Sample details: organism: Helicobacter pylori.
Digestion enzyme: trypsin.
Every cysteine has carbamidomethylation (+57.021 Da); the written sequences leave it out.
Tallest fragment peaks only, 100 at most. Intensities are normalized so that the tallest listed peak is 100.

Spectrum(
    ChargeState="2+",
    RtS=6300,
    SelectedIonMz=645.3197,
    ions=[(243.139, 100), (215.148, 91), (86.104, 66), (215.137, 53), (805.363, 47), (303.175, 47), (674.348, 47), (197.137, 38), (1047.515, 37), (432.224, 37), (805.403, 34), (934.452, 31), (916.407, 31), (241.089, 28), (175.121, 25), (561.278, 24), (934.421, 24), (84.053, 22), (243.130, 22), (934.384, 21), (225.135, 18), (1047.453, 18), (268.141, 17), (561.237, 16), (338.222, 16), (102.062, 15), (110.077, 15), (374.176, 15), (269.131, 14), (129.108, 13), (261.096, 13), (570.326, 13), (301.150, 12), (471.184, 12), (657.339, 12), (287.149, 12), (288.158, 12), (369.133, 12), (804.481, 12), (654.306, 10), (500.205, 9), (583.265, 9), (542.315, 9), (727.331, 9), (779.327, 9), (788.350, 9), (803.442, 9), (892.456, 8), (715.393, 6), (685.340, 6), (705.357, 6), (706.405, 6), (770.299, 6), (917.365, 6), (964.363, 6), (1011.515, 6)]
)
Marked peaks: 175.121 y1, 303.175 y2, 432.224 y3, 561.278 y4, 674.348 y5, 805.403 y6, 934.421 y7, 1047.515 y8, 243.130 b2, 657.339 y5-NH3, 788.350 y6-NH3, 916.407 y7-H2O, 215.137 a2, 374.176 int. LEM
First choice: EILEMLEEQR
Conf.: 80%
Could also be: EIIEMLEEQR [15%]
These differ only by I and L, which have the same mass.